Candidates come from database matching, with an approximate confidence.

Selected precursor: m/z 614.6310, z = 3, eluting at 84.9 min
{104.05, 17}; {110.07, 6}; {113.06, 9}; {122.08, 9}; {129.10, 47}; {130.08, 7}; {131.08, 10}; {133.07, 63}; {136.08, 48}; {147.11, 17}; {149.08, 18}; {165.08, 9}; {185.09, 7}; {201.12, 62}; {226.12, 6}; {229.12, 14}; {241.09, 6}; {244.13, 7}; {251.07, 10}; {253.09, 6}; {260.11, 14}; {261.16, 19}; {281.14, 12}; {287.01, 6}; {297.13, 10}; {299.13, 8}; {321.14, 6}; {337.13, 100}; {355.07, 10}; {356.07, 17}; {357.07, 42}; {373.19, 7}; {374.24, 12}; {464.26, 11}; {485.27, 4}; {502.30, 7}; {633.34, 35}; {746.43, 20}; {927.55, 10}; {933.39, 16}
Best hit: DLMSKEDNYIMQINK, probability 0.99
Molecular formula: C78H128N20O27S2 | Error: +0.7 ppm | Cleavages seen: 7 of 14 | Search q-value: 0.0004 | Taxon: Paramecium tetraurelia | Observed mass: 1840.871 Da | Order not shown by the fragments: D1-L2, M3-N8, N14-K15
Peak identities:
{104.05, 17} imm(M); {110.07, 6} none; {113.06, 9} none; {122.08, 9} none; {129.10, 47} y1-H2O; {130.08, 7} none; {131.08, 10} none; {133.07, 63} none; {136.08, 48} imm(Y); {147.11, 17} none; {149.08, 18} none; {165.08, 9} none; {185.09, 7} none; {201.12, 62} a2; {226.12, 6} none; {229.12, 14} b2; {241.09, 6} none; {244.13, 7} y2-NH3; {251.07, 10} none; {253.09, 6} none; {260.11, 14} none; {261.16, 19} y2; {281.14, 12} none; {287.01, 6} none; {297.13, 10} none; {299.13, 8} none; {321.14, 6} none; {337.13, 100} none; {355.07, 10} none; {356.07, 17} none; {357.07, 42} none; {373.19, 7} int. IMQ; {374.24, 12} y3; {464.26, 11} none; {485.27, 4} y4-NH3; {502.30, 7} y4; {633.34, 35} y5; {746.43, 20} y6; {927.55, 10} none; {933.39, 16} b8

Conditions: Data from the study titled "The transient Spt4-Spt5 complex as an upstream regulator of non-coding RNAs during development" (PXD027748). Species sampled: Paramecium tetraurelia. The proteins were cleaved with trypsin. Data acquired on Q Exactive.